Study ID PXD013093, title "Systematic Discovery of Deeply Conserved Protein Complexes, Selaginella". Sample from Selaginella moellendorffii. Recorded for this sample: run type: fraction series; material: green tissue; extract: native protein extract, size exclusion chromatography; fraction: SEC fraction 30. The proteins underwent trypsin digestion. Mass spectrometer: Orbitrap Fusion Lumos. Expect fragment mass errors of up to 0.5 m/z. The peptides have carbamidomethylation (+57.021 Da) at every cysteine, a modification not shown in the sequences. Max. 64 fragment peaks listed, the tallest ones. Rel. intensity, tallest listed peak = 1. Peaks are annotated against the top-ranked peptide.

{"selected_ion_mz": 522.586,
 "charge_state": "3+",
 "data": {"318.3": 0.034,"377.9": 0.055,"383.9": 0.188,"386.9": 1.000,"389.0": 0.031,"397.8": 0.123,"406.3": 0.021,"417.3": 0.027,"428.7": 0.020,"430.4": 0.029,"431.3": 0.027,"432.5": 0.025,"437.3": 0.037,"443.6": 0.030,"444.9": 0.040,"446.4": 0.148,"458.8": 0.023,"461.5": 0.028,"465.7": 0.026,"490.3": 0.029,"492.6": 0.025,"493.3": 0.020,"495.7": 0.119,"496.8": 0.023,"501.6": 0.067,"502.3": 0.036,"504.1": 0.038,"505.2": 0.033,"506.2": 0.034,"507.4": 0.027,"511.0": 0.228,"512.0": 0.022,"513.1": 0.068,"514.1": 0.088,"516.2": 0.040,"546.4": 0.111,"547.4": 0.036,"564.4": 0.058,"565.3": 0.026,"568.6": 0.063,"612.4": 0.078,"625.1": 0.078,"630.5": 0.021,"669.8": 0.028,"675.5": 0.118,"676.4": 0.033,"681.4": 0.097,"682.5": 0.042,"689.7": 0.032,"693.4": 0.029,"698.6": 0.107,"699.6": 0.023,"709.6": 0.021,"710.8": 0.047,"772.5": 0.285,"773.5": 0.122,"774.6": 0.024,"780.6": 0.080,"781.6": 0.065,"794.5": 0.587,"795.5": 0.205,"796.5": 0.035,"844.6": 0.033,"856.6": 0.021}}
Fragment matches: y3 (318.3), y5 (546.4), y6 (675.5), y7 (772.5), y7++ (386.9), y12++ (698.6), b4 (437.3), b6 (681.4), b7 (794.5), b7++ (397.8), b8++ (446.4), b9++ (511.0), y5 isotope (547.4), y6 isotope (676.4), b6 isotope (682.5), y7 isotope (773.5), b7 isotope (795.5)
Sequence: GIEHEDLPEDLGNK
Posterior probability: 0.99
Formula: C66H104N18O26; Explained intensity: 62%; Observed mass: 1564.736 Da